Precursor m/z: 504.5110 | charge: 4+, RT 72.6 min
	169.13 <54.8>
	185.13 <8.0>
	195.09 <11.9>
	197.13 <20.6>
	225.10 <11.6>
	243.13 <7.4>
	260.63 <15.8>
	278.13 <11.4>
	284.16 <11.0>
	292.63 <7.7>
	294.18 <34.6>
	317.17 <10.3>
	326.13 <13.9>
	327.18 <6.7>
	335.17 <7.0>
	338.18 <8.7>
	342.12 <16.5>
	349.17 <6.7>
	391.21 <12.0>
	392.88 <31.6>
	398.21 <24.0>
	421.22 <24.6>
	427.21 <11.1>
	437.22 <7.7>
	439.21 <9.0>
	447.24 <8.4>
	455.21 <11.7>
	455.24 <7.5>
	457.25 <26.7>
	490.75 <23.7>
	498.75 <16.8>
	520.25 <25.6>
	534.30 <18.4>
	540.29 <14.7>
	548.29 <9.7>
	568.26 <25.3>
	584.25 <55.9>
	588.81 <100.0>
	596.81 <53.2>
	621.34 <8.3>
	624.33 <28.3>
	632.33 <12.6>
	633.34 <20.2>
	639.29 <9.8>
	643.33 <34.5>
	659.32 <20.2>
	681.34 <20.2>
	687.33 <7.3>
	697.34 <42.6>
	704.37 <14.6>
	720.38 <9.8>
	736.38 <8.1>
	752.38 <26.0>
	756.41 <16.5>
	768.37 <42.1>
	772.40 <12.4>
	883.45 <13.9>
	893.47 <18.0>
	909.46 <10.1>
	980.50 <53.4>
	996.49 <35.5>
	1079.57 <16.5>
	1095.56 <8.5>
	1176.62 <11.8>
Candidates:
1. M(+15.99)GHIELAAPVSHIWYFK [high, 98%]
Mods: oxidation on M1
Chemical formula: C96H139N23O23S
Mass error: +0.7 ppm
Intensity explained: 70%
Bonds covered: 13 of 16
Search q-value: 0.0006
Neutral mass: 2014.015 Da
Stretches of unproven order: M1-H3, F16-K17
Identified fragments:
588.81: y9 2+
584.25: b5
169.13: internal PV-CO
980.50: y7
697.34: b6
768.37: b7
294.18: y2
643.33: y4
392.88: y9 3+
624.33: y10 2+
457.25: y3
520.25: b5-CH4SO
421.22: internal PVSH
490.75: y7 2+
197.13: internal PV
633.34: b6-CH4SO
534.30: internal PVSHI
893.47: y6
756.41: y5
1079.57: y8
342.12: b3
540.29: y8 2+
704.37: b7-CH4SO
772.40: y13-NH3 2+
391.21: b4-CH4SO
195.09: internal GH
1176.62: y9
455.21: b4
225.10: internal SH
278.13: b3-CH4SO
427.21: a4
284.16: internal PVS
720.38: internal PVSHIW
338.18: internal SHI
447.24: y6 2+
185.13: internal LA
292.63: b5 2+
437.22: internal GHIE
243.13: internal IE
349.17: b6 2+

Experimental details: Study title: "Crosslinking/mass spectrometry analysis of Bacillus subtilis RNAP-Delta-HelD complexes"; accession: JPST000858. Crosslinking mass spectrometry was used to probe how binding of the delta subunit and HelD reshapes Bacillus subtilis RNA polymerase. RNAP purified from a helD/rpoE deletion strain was assembled alone, with delta, with HelD, or with both. Each complex was crosslinked with sulfo-SDA and analysed unfractionated and as size-exclusion fractions enriched for crosslinked peptides. Experimental condition: organism: Bacillus subtilis; material: purified RNA polymerase complex; genotype: RNAP from helD and rpoE (delta) deletion strain; treatment: none (RNAP alone); extract: unfractionated digest (10%). The protease used was trypsin. What were the spectra measured on? Orbitrap Fusion Lumos.